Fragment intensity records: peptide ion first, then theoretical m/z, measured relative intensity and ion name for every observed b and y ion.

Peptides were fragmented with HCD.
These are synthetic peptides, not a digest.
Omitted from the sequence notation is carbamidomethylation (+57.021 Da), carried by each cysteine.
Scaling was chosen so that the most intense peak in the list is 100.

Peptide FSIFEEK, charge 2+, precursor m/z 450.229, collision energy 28
752.383; 100% <y6>
665.350; 87% <y5>
552.266; 64% <y4>
235.108; 35% <b2>
276.155; 24% <y2>
405.198; 12% <y3>
333.179; 6% <y5^2+>
147.113; 5% <y1>
348.192; 3% <b3>
495.260; 1% <b4>
624.303; 1% <b5>

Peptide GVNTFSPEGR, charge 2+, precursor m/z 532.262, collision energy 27
545.268; 100% <y5>
692.336; 68% <y6>
458.236; 43% <y4>
793.384; 28% <y7>
907.427; 24% <y8>
157.097; 23% <b2>
271.140; 15% <b3>
372.188; 15% <b4>
232.140; 9% <y2>
889.405; 7% <b9>
454.217; 7% <y8^2+>
519.256; 4% <b5>
606.288; 2% <b6>
397.196; 2% <y7^2+>
361.183; 2% <y3>
175.119; 1% <y1>
346.672; 1% <y6^2+>
503.751; 1% <y9^2+>

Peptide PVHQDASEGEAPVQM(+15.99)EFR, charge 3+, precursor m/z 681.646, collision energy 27
461.726; 100% <y7^2+>
922.445; 93% <y7>
525.728; 49% <b10^2+>
1121.486; 37% <b11>
561.247; 26% <b11^2+>
497.245; 26% <y8^2+>
1050.449; 26% <b10>
726.324; 25% <y5>
461.207; 17% <b9^2+>
864.385; 16% <b8>
921.406; 13% <b9>
648.310; 12% <b6>
825.392; 12% <y6>
993.482; 11% <y8>
598.265; 10% <y4>
735.342; 7% <b7>
322.187; 6% <y2>
197.128; 5% <b2>
577.273; 5% <b5>
451.230; 4% <y3>
175.119; 4% <y1>
432.696; 3% <b8^2+>
1179.546; 3% <y10>
334.187; 3% <b3>
609.773; 3% <b12^2+>

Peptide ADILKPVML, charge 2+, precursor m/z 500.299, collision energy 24
868.496; 100% <b8>
737.456; 92% <b7>
700.443; 83% <y6>
132.102; 77% <y1>
587.359; 54% <y5>
263.142; 41% <y2>
300.155; 41% <b3>
407.267; 33% <y7^2+>
813.527; 32% <y7>
459.264; 28% <y4>
187.071; 23% <b2>
413.239; 20% <b4>
434.752; 10% <b8^2+>
928.554; 8% <y8>
541.334; 5% <b5>
638.387; 2% <b6>

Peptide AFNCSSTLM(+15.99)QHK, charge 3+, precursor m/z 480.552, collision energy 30
611.271; 100% <y10^2+>
554.250; 65% <y9^2+>
947.461; 60% <y8>
219.113; 41% <b2>
860.429; 40% <y7>
559.266; 37% <y4>
672.350; 26% <y5>
773.397; 24% <y6>
474.234; 21% <y8^2+>
147.113; 21% <y1>
284.172; 18% <y2>
684.805; 15% <y11^2+>
430.718; 9% <y7^2+>
412.230; 8% <y3>
387.202; 6% <y6^2+>
1107.492; 6% <y9>
333.156; 6% <b3>
336.679; 4% <y5^2+>

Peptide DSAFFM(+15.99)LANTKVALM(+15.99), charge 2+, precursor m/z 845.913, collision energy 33
166.053; 100% <y1>
279.137; 46% <y2>
274.103; 38% <b3>
421.172; 21% <b4>
863.466; 17% <y8>
792.428; 12% <y7>
350.174; 11% <y3>
577.338; 10% <y5>
678.385; 9% <y6>
203.066; 9% <b2>
976.550; 8% <y9>
568.240; 7% <b5>
449.243; 4% <y4>

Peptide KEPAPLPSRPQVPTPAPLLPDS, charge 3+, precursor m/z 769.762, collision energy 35
318.130; 100% <y3>
833.967; 32% <b16^2+>
749.922; 15% <b14^2+>
939.036; 13% <b18^2+>
426.235; 12% <b4>
221.077; 8% <y2>
258.145; 7% <b2>
431.214; 7% <y4>
995.578; 6% <b19^2+>
882.494; 5% <b17^2+>
820.456; 4% <b8>
636.372; 4% <b6>
641.350; 3% <y6>
355.198; 3% <b3>
106.050; 3% <y1>
650.872; 3% <b12^2+>
1300.737; 2% <b12>
1073.610; 2% <b10>
523.287; 2% <b5>
537.309; 2% <b10^2+>
699.399; 1% <b13^2+>

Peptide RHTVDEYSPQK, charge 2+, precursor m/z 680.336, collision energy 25
372.224; 100% <y3>
988.448; 92% <b8>
751.362; 56% <y6>
609.310; 55% <b5>
1213.560; 42% <b10>
147.113; 35% <y1>
738.353; 31% <b6>
622.320; 30% <y5>
1203.564; 25% <y10>
607.283; 25% <b10^2+>
459.256; 23% <y4>
901.416; 20% <b7>

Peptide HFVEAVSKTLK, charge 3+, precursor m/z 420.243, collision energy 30
147.113; 100% <y1>
576.372; 69% <y5>
584.283; 69% <b5>
513.246; 43% <b4>
384.203; 36% <b3>
285.135; 35% <b2>
288.689; 22% <y5^2+>
361.245; 20% <y3>
260.197; 20% <y2>
675.440; 16% <y6>
489.340; 14% <y4>
500.267; 12% <b9^2+>
746.477; 11% <y7>
683.351; 11% <b6>
338.224; 10% <y6^2+>
875.520; 7% <y8>

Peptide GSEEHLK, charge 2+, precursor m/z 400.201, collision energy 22
655.341; 100% <y5>
371.690; 97% <y6^2+>
147.113; 59% <y1>
145.061; 45% <b2>
526.298; 41% <y4>
328.174; 34% <y5^2+>
653.289; 28% <b6>
260.197; 24% <y2>
397.256; 21% <y3>
540.205; 17% <b5>

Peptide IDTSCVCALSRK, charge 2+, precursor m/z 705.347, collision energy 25
591.292; 100% <y10^2+>
648.805; 30% <y11^2+>
734.398; 29% <y6>
993.497; 14% <y8>
833.466; 13% <y7>
540.768; 13% <y9^2+>
390.246; 13% <y3>
229.118; 12% <b2>
574.367; 10% <y5>
1080.529; 9% <y9>
497.252; 8% <y8^2+>
1181.577; 7% <y10>
503.330; 6% <y4>
330.166; 4% <b3>
147.113; 4% <y1>
303.214; 4% <y2>
676.297; 4% <b6>
632.295; 4% <b11^2+>
577.229; 4% <b5>
1296.604; 3% <y11>
1263.582; 2% <b11>
417.198; 2% <b4>
1020.449; 2% <b9>
907.365; 2% <b8>
836.328; 1% <b7>
1107.481; 1% <b10>